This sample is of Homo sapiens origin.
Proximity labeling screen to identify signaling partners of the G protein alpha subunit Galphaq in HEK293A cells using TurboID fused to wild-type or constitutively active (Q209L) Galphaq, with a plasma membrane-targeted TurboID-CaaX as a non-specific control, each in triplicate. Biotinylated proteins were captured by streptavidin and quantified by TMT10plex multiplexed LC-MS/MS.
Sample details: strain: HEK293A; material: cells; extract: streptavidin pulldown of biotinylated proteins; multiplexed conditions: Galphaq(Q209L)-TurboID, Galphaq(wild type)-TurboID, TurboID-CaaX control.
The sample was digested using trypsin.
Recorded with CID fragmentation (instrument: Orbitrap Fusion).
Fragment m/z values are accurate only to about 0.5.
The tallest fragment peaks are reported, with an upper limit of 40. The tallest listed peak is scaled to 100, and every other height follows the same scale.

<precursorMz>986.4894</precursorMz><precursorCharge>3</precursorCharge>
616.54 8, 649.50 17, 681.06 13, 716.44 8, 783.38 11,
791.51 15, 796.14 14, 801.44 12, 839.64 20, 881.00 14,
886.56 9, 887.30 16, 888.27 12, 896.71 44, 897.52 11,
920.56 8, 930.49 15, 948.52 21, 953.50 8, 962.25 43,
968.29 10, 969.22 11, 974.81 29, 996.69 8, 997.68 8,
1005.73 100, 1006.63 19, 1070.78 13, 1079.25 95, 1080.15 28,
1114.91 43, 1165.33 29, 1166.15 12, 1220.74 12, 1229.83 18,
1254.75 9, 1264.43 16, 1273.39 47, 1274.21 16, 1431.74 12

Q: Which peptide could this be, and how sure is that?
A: DALLSETAFSMNSTEENSLSHLEK(tmtpro), 99%

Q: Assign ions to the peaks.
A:
y8^2 616.54
y9^2 681.06
b8-H2O 783.38
y11^2 796.14
b8 801.44
y12^2 839.64
y13^2 896.71
b9-H2O 930.49
b9 948.52
y14^2 962.25
y15-H2O^2 996.69
y15^2 1005.73
y16^2 1079.25
y17^2 1114.91
y18^2 1165.33
y19-H2O^2 1220.74
y19^2 1229.83
y20^2 1273.39